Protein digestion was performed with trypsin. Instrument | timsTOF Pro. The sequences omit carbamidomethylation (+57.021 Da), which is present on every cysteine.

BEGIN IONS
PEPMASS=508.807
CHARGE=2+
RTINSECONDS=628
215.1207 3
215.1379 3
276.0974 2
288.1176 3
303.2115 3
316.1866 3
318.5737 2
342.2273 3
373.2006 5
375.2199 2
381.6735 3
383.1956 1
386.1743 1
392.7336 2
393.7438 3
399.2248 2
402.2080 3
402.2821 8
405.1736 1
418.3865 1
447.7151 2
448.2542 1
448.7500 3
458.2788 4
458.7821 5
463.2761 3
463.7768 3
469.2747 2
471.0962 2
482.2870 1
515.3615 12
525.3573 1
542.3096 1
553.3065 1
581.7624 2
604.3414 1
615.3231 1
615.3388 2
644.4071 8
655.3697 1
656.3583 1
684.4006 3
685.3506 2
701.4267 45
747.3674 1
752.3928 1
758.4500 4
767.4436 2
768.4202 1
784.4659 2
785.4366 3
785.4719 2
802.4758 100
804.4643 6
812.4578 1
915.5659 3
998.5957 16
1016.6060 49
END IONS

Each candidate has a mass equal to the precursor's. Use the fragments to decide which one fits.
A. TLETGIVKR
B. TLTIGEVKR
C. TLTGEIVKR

Pick C, TLTGEIVKR. Matched b and y fragment ions: 8 for A, 9 for B and 11 for C.

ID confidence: 0.99
Peak annotations: 215.1379 b2 | 288.1176 int TGE | 303.2115 y2 | 316.1866 b3 | 392.7336 y7-H2O^2+ | 399.2248 int GEIV | 402.2821 y3 | 458.2788 y8^2+ | 515.3615 y4 | 615.3388 b6 | 644.4071 y5 | 684.4006 y6-NH3 | 701.4267 y6 | 784.4659 y7-H2O | 785.4366 y7-NH3 | 802.4758 y7 | 915.5659 y8 | 1016.6060 parent